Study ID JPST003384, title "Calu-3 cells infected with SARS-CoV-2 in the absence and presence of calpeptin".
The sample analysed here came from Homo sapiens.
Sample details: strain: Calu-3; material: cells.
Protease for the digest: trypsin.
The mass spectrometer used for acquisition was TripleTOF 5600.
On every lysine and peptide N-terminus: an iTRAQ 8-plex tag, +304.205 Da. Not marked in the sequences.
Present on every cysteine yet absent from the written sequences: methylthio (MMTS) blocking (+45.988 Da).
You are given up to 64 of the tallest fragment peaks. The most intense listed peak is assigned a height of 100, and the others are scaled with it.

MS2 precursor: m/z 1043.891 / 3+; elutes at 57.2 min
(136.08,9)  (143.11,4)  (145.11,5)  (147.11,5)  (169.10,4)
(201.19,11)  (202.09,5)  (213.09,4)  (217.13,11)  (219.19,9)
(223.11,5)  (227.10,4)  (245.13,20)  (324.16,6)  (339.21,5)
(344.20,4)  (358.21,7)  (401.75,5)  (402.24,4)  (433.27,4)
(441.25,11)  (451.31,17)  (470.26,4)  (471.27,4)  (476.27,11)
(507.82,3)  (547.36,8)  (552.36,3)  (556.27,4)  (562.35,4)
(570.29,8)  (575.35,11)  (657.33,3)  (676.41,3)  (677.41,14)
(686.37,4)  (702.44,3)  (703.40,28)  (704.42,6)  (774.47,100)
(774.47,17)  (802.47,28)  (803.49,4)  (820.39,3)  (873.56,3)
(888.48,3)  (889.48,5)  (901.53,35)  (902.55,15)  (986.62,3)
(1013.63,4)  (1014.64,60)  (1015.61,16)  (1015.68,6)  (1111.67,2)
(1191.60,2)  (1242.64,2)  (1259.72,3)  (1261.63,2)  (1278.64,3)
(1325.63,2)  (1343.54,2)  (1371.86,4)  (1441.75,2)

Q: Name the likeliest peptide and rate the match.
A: GNVQVVIPFLTESYSSSQDPPEK (0.99)

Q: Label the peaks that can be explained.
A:
imm. Y 136.08
int(PF-28) 217.13
int(PF) 245.13
int(PPE) 324.16
y(3)^2 339.21
int(IPF) 358.21
y(1) 451.31
b(2) 476.27
a(3) 547.36
y(2)-18 562.35
b(3) 575.35
y(3) 677.41
b(4)-17 686.37
b(4) 703.40
y(4) 774.47
b(5) 802.47
y(12)-18^2 820.39
y(5) 889.48
b(6) 901.53
a(7) 986.62
b(7) 1014.64
b(8) 1111.67
y(8) 1191.60
y(9)-17 1261.63
y(9) 1278.64
b(10) 1371.86

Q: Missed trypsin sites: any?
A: No, none.

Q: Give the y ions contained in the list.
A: y1, y3, y4, y5, y8 and y9.

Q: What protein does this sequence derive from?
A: Ubiquitin-like modifier-activating enzyme 1 (UBA1, P22314), residues 605 to 627.